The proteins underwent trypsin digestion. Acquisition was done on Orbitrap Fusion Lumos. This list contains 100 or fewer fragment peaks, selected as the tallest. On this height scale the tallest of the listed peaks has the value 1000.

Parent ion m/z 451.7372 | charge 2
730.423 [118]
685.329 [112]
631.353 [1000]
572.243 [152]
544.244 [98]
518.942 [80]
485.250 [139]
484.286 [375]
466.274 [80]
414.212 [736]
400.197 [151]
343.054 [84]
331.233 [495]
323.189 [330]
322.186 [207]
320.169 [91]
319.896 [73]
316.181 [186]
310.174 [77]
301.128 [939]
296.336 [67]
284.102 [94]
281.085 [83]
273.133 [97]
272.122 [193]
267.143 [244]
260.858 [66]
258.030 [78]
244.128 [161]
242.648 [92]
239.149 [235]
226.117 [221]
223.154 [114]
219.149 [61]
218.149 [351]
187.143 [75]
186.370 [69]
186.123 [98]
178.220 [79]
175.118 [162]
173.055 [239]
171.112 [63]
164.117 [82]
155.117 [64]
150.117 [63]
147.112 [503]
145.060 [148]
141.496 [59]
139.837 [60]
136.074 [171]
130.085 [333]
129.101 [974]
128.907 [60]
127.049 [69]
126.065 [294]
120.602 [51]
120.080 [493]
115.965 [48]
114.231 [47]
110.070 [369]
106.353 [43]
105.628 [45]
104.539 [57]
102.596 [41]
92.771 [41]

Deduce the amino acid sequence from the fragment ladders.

In neutral form, the 2+ precursor at m/z 451.7372 has a mass of 901.460 Da.

Beginning at water plus a proton (19.018), read the y ions from the C-terminus:
y1 147.112: +128.094 = K
y2 218.149: +71.037 = A
y3 331.233: +113.084 = L/I
y4 484.286: +153.053 = H(+15.99)
y5 631.353: +147.067 = F
y6 730.423: +99.070 = V
What is left from the last y ion to MH+: 172.04 = a gap that could be D + G

Start at 1.007 (a proton) and follow the b series from the N-terminus:
b2 173.055: +172.048 = a gap that could be D + G
b3 272.122: +99.067 = V
b5 572.243: +300.121 = a gap that could be H + Y, or N + W
b6 685.329: +113.086 = L/I
Final b -> MH+ less water: 199.13 = a gap that could be A + K

Sequence with mass gaps: {172.048}VFH(ox)LAK. Mass does not tell L from I, so L stands for either.

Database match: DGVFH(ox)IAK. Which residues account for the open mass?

Gap 172.048 -> DG (172.048)
The peptide's calculated mass is 901.466 Da.

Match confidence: probable, 90%
Fragment annotation: H immonium 110.07, F immonium 120.08, y1-18 129.10, y1-17 130.09, a2 145.06, y1 147.11, b2 173.06, y2 218.15, y2 iso1 219.15, H(ox)I-28 internal 239.15, y4^2+ 242.65, a3 244.13, H(ox)I internal 267.14, b3 272.12, FH(ox)-28 internal 273.13, FH(ox) internal 301.13, y5^2+ 316.18, y3 331.23, VFH(ox) internal 400.20, FH(ox)I internal 414.21, y4-18 466.27, y4 484.29, FH(ox)IA internal 485.25, b5 572.24, y5 631.35, b6 685.33, y6 730.42